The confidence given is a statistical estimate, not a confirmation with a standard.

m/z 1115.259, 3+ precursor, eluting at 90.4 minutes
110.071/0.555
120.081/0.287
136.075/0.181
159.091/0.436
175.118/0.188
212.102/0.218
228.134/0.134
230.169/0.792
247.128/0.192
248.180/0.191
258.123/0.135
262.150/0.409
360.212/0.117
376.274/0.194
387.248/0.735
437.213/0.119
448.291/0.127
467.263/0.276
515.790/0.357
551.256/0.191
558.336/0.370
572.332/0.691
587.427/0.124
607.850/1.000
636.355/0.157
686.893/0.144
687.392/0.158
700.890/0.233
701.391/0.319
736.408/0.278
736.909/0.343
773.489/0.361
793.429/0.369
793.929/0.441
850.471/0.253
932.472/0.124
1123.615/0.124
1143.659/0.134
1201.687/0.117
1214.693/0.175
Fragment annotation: 376.274 [y1 +K[TMT6plex]] | 1123.615 [y6] | 587.427 [b1 +[TMT6plex]-K[TMT6plex]] | 773.489 [b3 +AD] | 387.248 [b3(2+)] | 467.263 [b4(2+) +C[Carbamidomethyl]] | 515.790 [b5(2+) +P] | 1143.659 [b6 +I] | 572.332 [b6(2+)] | 1214.693 [b7 +A] | 607.850 [b7(2+)] | 700.890 [b8(2+) +W] | 736.408 [b9(2+) +A] | 793.429 [b10(2+) +N] | 228.134 [int. NL] | 258.123 [int. AW] | 120.081 [Imm-F] | 136.075 [Imm-Y] | 159.091 [Imm-W] | 230.169 [cleaved tag] | 701.391 [b8(2+) iso1] | 736.909 [b9(2+) iso1] | 793.929 [b10(2+) iso1]
Proposed sequence: [TMT6plex]-K[TMT6plex]ADC[Carbamidomethyl]PIAWANLM[Oxidation]LFDYK[Succinyl]DQLK[TMT6plex]
Conf.: 50%
Observed mass: 3342.755 Da

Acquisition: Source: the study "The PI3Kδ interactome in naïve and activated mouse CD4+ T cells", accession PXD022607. Sample species: Mus musculus. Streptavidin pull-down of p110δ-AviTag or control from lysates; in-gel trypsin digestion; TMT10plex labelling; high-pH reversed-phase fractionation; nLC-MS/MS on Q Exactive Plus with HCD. The sample: material: CD4+ T cell blasts; extract: streptavidin affinity purification; mixed: p110δ-AviTag vs control pull-down, unstimulated vs TCR-stimulated. The enzyme used for digestion was trypsin. Precursors were fragmented using HCD; instrument: Q Exactive Plus.